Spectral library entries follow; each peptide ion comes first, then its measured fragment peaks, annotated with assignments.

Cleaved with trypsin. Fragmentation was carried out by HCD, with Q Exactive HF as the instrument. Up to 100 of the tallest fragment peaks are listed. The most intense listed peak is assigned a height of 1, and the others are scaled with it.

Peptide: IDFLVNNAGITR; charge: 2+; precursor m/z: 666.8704
93.827,0.033
101.072,0.038
102.056,0.044
110.072,0.078
115.087,0.019
120.081,1.000 [immonium F]
129.103,0.156
130.087,0.040
136.076,0.240
141.103,0.020
143.118,0.034 [internal GI-CO]
147.113,0.089
155.082,0.019
157.098,0.024
157.134,0.052
158.093,0.027 [y1-NH3+]
159.077,0.025
159.092,0.060
159.113,0.017
169.098,0.022
169.134,0.023
171.113,0.045 [internal GI]
173.093,0.019
173.129,0.053
175.120,0.170 [y1+]
183.114,0.073
183.150,0.032
185.093,0.038
185.129,0.049
185.166,0.089 [internal LV-CO]
187.108,0.023
187.145,0.034 [internal IT-CO]
197.129,0.029 [internal IT-H2O]
199.181,0.068
200.140,0.021
201.124,0.172 [a2+]
211.109,0.017 [b2-H2O+]
211.145,0.022
211.593,0.021
211.606,0.018
213.088,0.029
213.160,0.061 [internal LV]
214.119,0.033 [internal VN]
215.140,0.039 [internal IT]
216.099,0.019
226.119,0.031
227.176,0.045
228.135,0.034
229.119,0.422 [b2+]
233.165,0.234 [internal FL-CO]
235.108,0.070 [internal DF-CO]
235.145,0.019
242.150,0.027 [internal AGI]
243.134,0.023
244.166,0.019
248.161,0.017
249.160,0.022
258.145,0.024
259.141,0.023 [y2-NH3+]
261.160,0.193 [internal FL]
263.103,0.141 [internal DF]
263.139,0.020
276.168,0.089 [y2+]
314.172,0.018
316.130,0.026
328.187,0.029
330.183,0.047
331.166,0.027
342.129,0.027
342.203,0.022
348.192,0.035 [a3+]
357.153,0.021 [internal NNAG]
359.029,0.027
360.229,0.021 [internal FLV]
376.188,0.644 [b3+]
389.254,0.030 [y3+]
429.248,0.019 [y4-NH3+]
430.235,0.018
443.267,0.052
444.283,0.029
446.273,0.176 [y4+]
461.277,0.079 [a4+]
475.256,0.063 [internal DFLV]
489.273,0.065 [b4+]
517.311,0.156 [y5+]
614.328,0.026 [y6-NH3+]
631.354,0.209 [y6+]
678.348,0.018
728.370,0.089 [y7-NH3+]
745.397,0.930 [y7+]
756.365,0.030
827.440,0.067 [y8-NH3+]
844.465,0.923 [y8+]
855.430,0.049
877.442,0.029
903.455,0.020
940.523,0.024 [y9-NH3+]
957.549,0.318 [y9+]
1104.620,0.177 [y10+]
1219.647,0.123 [y11+]
ID confidence: near certain, 99%